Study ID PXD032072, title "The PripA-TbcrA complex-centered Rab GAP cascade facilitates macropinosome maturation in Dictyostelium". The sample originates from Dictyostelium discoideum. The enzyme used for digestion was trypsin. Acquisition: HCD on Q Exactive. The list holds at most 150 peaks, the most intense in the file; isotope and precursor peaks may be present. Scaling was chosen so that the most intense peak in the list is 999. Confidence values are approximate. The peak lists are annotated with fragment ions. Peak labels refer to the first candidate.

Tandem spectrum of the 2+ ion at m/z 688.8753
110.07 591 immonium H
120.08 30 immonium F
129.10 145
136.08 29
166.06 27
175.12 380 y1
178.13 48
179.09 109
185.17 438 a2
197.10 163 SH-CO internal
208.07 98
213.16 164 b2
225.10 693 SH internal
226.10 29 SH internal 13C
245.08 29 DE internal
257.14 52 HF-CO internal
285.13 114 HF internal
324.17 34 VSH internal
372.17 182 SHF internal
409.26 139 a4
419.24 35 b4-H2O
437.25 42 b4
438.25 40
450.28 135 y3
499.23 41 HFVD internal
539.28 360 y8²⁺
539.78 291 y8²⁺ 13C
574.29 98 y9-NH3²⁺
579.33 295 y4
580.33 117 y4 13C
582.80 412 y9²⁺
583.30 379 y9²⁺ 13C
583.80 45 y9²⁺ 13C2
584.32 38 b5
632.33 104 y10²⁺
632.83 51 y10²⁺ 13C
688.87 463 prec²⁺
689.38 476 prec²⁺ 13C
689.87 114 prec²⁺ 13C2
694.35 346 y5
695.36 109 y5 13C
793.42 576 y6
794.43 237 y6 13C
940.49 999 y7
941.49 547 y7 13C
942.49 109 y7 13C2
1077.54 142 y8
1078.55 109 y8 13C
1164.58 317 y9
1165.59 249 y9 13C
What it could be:
  LVSHFVDEFKR (confidence 99%)
Molecular formula: C64H97N17O17; Monoisotopic mass: 1375.7248 Da; Cleavages seen: 9 of 10; From protein: Heat shock cognate 70 kDa protein 1 (hspB, P36415); Location: 235-245; Species: Dictyostelium discoideum; Measured neutral mass: 1375.736 Da; Order not shown by the fragments: F9-K10